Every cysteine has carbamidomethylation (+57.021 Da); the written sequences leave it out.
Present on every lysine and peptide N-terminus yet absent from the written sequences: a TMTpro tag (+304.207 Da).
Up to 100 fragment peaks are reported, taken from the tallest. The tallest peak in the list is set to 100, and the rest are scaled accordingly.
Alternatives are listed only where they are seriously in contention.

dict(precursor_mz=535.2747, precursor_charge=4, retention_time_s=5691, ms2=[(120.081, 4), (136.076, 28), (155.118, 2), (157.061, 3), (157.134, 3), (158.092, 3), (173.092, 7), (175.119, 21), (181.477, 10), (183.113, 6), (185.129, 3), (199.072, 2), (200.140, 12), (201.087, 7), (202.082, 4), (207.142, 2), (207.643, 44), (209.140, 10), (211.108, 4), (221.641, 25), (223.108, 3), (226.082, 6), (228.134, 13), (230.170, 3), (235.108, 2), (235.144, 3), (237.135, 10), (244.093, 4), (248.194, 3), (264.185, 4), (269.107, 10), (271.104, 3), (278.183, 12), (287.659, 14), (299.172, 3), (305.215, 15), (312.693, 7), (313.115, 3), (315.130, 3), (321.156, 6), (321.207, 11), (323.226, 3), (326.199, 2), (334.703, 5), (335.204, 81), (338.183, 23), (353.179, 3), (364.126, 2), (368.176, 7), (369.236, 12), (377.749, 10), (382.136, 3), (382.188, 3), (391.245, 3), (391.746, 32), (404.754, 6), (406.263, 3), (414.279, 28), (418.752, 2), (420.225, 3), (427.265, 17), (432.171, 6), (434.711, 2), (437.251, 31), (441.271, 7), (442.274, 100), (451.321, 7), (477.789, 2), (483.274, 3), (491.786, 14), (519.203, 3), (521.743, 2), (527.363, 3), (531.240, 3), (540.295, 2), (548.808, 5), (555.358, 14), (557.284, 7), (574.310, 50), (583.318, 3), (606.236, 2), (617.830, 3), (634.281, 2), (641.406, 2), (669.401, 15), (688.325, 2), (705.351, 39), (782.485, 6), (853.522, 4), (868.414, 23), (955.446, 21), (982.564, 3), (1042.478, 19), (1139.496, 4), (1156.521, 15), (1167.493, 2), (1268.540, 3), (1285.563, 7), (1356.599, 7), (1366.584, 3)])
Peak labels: 175.119 is y1, 338.183 is y2, 437.251 is y3, 574.310 is y4, 287.659 is y4++, 705.351 is y5, 353.179 is y5++, 868.414 is y6, 434.711 is y6++, 955.446 is y7, 1042.478 is y8, 521.743 is y8++, 1156.521 is y9, 1285.563 is y10, 1356.599 is y11, 368.176 is y12++++, 442.274 is b1, 221.641 is b1++, 555.358 is b2, 278.183 is b2++, 669.401 is b3, 335.204 is b3++, 782.485 is b4, 391.746 is b4++, 853.522 is b5, 427.265 is b5++, 982.564 is b6, 491.786 is b6++, 548.808 is b7++, 158.092 is y1-NH3, 321.156 is y2-NH3, 420.225 is y3-NH3, 557.284 is y4-NH3, 688.325 is y5-NH3, 1139.496 is y9-NH3, 1268.540 is y10-NH3, 634.281 is y10-H2O++, 326.199 is b3-H2O++, 418.752 is b5-NH3++, 483.274 is b6-NH3++, 540.295 is b7-NH3++, 583.318 is b8-H2O++, 414.279 is a1, 527.363 is a2, 641.406 is a3, 157.134 is int(LA-CO), 173.092 is int(AE-CO), 185.129 is int(LA), 200.140 is int(LN-CO), 201.087 is int(AE), 202.082 is int(NS), 209.140 is int(HV-CO), 226.082 is int(EN-H2O), 228.134 is int(LN), 237.135 is int(HV), 244.093 is int(EN), 269.107 is int(MH), 299.172 is int(NLA), 315.130 is int(AEN), 432.171 is int(YMH), 519.203 is int(SYMH), 531.240 is int(YMHV), 136.076 is Imm-Y, 305.215 is tag ion
Match: HLNLAENSSYMHVYR - almost certain, 99%
Elemental formula: C88[13C]7H145N25[15N]2O27S
Theoretical neutral mass: 2137.0699 Da
Matched intensity: 81%
Species: Mus musculus
Order not shown by the fragments: none

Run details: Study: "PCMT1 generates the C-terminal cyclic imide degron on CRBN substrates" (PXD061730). Species listed for the study: Homo sapiens and Mus musculus. Recorded for this sample: run type: fraction series; material: hippocampus; tmt channels: wild type and Crbn knockout mice (4 each); fraction: 7. Proteins were digested with trypsin. The instrument in this experiment was Orbitrap Eclipse; ions were fragmented by HCD.